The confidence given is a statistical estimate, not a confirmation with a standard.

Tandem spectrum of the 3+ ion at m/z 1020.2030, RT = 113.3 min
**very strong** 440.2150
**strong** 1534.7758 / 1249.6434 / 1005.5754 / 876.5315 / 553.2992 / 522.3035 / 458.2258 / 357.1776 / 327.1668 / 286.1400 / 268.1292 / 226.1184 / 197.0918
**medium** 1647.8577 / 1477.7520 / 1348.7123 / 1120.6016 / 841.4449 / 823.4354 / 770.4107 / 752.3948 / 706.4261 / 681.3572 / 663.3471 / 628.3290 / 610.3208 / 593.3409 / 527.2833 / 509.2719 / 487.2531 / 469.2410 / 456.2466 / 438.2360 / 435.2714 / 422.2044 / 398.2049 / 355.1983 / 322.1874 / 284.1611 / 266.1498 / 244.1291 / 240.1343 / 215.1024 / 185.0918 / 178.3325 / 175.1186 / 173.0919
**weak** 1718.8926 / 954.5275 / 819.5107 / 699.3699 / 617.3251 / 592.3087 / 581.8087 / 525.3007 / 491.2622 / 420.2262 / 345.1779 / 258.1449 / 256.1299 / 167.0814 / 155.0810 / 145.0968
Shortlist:
1) (ac)-ATAATIPSVATATAAALGEVEDEGLLASLFR: 99%
Modifications: acetylation on the N-terminus
Elemental formula: C134H220N34O47
Monoisotopic mass: 3057.5870 Da
Mass error: +0.1 ppm
Explained intensity: 78%
Bonds covered: 20 of 30
Protein match: Conserved oligomeric Golgi complex subunit 8 (COG8, Q96MW5)
Protein positions: 2-32
Observed mass: 3057.587 Da
Fragment assignments: 145.0968 (internal TA-28); 155.0810 (internal TA-18); 167.0814 (internal PS-18); 173.0919 (internal TA); 175.1186 (y(1)); 185.0918 (internal PS); 197.0918 (b(2)-18); 215.1024 (b(2)); 226.1184 (internal TAA-18); 244.1291 (internal TAA); 258.1449 (a(3)); 266.1498 (internal PSV-18); 268.1292 (b(3)-18); 284.1611 (internal PSV); 286.1400 (b(3)); 322.1874 (y(2)); 345.1779 (internal TAAT); 355.1983 (internal PSVA); 357.1776 (b(4)); 435.2714 (y(3)); 440.2150 (b(5)-18); 456.2466 (internal PSVAT); 458.2258 (b(5)); 522.3035 (y(4)); 527.2833 (internal PSVATA); 553.2992 (b(6)-18); 593.3409 (y(5)); 706.4261 (y(6)); 819.5107 (y(7)); 876.5315 (y(8)); 1005.5754 (y(9)); 1120.6016 (y(10)); 1249.6434 (y(11)); 1348.7123 (y(12)); 1477.7520 (y(13)); 1534.7758 (y(14)); 1647.8577 (y(15)); 1718.8926 (y(16))

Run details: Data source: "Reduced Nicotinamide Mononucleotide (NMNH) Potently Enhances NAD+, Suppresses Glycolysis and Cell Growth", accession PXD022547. Sample: Homo sapiens. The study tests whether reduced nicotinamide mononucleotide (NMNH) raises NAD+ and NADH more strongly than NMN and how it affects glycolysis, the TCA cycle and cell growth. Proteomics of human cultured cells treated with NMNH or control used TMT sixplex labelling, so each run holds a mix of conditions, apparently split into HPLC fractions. Conditions of this sample: material: cultured cells. Protein cleavage by trypsin. Recorded with HCD fragmentation (instrument: Orbitrap Fusion Lumos).